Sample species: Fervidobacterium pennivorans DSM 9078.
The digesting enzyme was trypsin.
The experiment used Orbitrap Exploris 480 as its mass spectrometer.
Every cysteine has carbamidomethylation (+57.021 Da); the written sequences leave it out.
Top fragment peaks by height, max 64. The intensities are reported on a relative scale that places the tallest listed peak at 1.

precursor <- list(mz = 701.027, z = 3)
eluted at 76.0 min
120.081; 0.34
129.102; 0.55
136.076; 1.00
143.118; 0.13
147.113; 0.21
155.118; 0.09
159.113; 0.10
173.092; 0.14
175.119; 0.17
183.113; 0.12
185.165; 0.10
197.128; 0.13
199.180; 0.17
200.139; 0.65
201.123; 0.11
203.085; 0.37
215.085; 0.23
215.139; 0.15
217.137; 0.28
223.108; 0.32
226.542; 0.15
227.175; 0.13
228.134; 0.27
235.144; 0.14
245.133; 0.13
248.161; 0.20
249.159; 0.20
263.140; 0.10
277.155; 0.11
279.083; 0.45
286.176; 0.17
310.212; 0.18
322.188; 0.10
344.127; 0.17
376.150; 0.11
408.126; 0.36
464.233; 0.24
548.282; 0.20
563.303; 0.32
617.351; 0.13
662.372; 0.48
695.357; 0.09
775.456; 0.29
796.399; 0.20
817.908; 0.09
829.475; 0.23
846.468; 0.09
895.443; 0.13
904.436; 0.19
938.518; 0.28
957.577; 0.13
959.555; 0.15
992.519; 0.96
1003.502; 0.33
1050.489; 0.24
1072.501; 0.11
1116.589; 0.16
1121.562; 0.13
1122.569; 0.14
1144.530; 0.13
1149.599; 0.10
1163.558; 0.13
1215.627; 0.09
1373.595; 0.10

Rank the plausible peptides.
NLETDKEGYLYIVVSETK [confident, 99%]

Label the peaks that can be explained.
147.11 = y1 | 248.16 = y2 | 464.23 = y4 | 563.30 = y5 | 662.37 = y6 | 775.46 = y7 | 938.52 = y8 | 228.13 = b2 | 1163.56 = b10 | 129.10 = y1-18 | 200.14 = a2 | 695.36 = parent-17^3 | 286.18 = VVS internal | 136.08 = immonium Y

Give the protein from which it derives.
Outer membrane protein/protective antigen OMA87 (Ferpe_1009, H9UC75), residues 342 to 359.